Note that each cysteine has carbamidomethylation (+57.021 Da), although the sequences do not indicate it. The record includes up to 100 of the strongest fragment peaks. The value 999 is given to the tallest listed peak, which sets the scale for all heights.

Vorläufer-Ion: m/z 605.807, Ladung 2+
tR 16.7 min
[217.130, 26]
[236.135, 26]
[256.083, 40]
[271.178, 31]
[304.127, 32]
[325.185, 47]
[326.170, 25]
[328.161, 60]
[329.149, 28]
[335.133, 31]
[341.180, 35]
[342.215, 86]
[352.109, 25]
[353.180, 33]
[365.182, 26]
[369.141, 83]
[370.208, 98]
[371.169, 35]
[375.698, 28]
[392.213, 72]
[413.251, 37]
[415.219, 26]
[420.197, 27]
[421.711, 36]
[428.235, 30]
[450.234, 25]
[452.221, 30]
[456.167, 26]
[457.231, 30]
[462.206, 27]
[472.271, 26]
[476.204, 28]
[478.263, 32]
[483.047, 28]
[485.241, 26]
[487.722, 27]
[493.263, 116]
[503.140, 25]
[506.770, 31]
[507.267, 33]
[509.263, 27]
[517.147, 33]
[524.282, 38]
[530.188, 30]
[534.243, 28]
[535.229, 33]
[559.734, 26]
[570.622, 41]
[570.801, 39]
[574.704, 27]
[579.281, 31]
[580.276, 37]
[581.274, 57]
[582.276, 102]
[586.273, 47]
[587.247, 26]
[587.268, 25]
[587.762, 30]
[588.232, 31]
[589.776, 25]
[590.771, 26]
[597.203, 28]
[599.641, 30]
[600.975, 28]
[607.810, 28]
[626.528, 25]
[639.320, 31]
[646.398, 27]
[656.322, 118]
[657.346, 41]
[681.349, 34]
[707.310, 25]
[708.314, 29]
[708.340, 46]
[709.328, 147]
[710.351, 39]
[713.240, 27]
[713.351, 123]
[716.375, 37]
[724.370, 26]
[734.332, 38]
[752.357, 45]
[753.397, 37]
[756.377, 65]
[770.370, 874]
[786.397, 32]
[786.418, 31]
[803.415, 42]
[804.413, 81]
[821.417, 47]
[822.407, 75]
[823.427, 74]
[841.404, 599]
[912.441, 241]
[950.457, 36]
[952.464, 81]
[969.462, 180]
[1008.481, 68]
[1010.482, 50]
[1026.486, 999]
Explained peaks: y(4) (392.213); y(5) +T (493.263); y(6) +Y (656.322); y(7) +G (713.351); y(8) +G (770.370); y(9) +A (841.404); y(10) +A (912.441); y(11) +G (969.462); y(11)²⁺ (485.241); y(12) +G (1026.486); b(5) (370.208); y(8)-H2O (752.357); y(12)-H2O (1008.481); a(5) (342.215)
Proposed peptides:
* ALGGAAGGYTTGSK: confident, 99%
Explained intensity: 53% | Cleavages seen: 9 of 13 | Measured neutral mass: 1209.599 Da | Residues whose order the peaks leave open: A1-L2, T11-K14

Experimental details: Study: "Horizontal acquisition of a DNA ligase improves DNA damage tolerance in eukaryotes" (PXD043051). Sample origin: Adineta vaga. The sample: material: whole animal soluble protein extract. Enzyme used for proteolysis: trypsin. Instrument for these spectra: timsTOF Pro.